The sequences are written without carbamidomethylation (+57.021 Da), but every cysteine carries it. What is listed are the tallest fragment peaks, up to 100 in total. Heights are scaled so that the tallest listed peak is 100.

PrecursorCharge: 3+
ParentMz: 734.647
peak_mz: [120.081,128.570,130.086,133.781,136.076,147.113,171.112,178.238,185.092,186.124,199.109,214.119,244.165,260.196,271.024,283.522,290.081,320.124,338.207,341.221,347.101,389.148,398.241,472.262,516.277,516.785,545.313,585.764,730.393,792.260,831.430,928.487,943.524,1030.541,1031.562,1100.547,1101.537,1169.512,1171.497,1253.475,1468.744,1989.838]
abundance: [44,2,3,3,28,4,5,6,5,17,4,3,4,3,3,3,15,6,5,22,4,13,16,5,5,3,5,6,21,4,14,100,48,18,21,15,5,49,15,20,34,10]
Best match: CEVCADGYFGDPTGQFGPPK
Posterior probability: 0.99
Modifications: only the fixed ones
Theoretical neutral mass: 2200.9194 Da
Intensity explained: 53%
Cleavages seen: 12 of 19
Neutral mass: 2200.919 Da
Residues the ladder does not order: C1-E2, C4-G7, Y8-F9, G10-D11, G14-Q15
What each peak is: 120.081 is immonium F, 130.086 is y1-NH3, 136.076 is immonium Y, 147.113 is y1, 171.112 is y3++, 199.109 is internal PT, 244.165 is y2, 290.081 is b2, 320.124 is internal FGD, 341.221 is y3, 347.101 is internal CAD, 389.148 is b3, 398.241 is y4, 545.313 is y5, 730.393 is y7, 792.260 is b7, 831.430 is y8, 928.487 is y9, 1100.547 is y11

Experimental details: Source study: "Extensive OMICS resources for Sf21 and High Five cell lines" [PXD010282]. Organisms in this study: Spodoptera frugiperda and Trichoplusia ni. Experimental condition: strain: High Five; material: cells; extract: tryptic peptides, high pH reversed-phase prefractionated; method: MaxQuant Andromeda peak list, HCD FTMS. Digestion: trypsin. Fragment peaks have been charge-reduced to 1+ wherever their charge could be determined.